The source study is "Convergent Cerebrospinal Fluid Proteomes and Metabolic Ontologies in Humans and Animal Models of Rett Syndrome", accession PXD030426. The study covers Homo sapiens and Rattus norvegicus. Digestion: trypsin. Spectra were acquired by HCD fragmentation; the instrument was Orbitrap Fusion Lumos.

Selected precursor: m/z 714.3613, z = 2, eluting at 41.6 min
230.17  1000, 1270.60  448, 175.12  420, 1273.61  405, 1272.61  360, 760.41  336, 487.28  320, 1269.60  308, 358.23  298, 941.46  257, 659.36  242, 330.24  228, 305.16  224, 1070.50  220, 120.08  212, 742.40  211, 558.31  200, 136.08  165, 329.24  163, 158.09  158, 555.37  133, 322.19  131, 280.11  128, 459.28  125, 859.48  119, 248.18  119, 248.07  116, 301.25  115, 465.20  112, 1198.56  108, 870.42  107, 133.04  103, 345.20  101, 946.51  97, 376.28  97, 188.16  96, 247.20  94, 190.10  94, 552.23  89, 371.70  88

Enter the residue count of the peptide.
The peptide is 10 residues long.

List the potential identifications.
(tmt)-QEATTVSC(cam)FR (99%)

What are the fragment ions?
120.08 → imm(F)
133.04 → imm(C(cam))
158.09 → y1-NH3
175.12 → y1
230.17 → cleaved tag
248.07 → internal SC(cam)
305.16 → y2-NH3
322.19 → y2
330.24 → a1
358.23 → b1
459.28 → a2
465.20 → y3-NH3
487.28 → b2
552.23 → y4-NH3
558.31 → b3
659.36 → b4
742.40 → b5-H2O
760.41 → b5
859.48 → b6
870.42 → y7
941.46 → y8
946.51 → b7
1070.50 → y9

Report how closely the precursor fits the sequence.
Error in ppm: +0.2 (calculated m/z 714.3612).

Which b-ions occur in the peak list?
b1, b2, b3, b4, b5, b6 and b7.

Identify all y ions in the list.
y1, y2, y7, y8 and y9.